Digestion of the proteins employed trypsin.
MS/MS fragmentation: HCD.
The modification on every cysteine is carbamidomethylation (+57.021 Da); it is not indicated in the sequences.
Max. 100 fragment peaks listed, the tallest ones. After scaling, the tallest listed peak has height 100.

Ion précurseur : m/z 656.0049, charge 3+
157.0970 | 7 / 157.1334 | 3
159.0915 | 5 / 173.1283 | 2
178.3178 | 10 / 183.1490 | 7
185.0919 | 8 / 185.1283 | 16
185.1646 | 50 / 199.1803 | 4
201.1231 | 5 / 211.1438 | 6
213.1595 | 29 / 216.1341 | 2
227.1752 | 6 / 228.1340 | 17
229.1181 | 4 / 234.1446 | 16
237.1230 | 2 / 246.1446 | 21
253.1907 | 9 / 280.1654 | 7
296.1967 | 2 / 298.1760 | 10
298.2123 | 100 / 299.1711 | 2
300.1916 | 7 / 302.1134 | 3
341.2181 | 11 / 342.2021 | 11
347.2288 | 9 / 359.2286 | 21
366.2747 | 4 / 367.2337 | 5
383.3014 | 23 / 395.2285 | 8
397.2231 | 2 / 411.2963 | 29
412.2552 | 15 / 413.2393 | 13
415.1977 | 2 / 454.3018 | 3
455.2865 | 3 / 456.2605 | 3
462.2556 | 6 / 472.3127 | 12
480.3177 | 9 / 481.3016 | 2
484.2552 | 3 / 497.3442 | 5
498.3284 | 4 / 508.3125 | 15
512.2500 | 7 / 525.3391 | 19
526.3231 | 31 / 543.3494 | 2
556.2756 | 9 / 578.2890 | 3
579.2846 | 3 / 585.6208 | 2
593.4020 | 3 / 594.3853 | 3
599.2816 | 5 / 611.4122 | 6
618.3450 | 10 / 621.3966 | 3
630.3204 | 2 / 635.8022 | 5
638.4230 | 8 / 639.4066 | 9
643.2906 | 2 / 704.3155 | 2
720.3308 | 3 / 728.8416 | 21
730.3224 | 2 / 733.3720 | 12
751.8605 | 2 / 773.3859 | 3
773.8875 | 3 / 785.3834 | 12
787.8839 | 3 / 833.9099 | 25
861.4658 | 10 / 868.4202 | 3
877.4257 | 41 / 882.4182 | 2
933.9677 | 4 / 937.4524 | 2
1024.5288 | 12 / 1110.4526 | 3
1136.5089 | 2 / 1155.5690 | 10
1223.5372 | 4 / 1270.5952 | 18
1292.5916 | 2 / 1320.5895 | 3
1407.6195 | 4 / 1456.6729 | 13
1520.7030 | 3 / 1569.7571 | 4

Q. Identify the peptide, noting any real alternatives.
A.
1) VLSPLWDMYKDGVDISK (confidence 98%)

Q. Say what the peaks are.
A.
159.0915 immonium W
185.1646 a2
213.1595 b2
216.1341 y2-H2O
234.1446 y2
280.1654 internal LSP-H2O
298.1760 internal LSP
300.1916 b3
347.2288 y3
397.2231 internal PLW
415.1977 internal LWD
462.2556 y4
484.2552 internal SPLW
512.2500 internal PLWD
556.2756 y14^3
578.2890 y10^2
618.3450 y6
635.8022 y11^2
643.2906 internal PLWDM
720.3308 y12-NH3^2
728.8416 y12^2
733.3720 y7
785.3834 y13^2
833.9099 y14^2
861.4658 y8
868.4202 y15-H2O^2
877.4257 y15^2
933.9677 y16^2
1024.5288 y9
1155.5690 y10
1270.5952 y11
1456.6729 y12
1569.7571 y13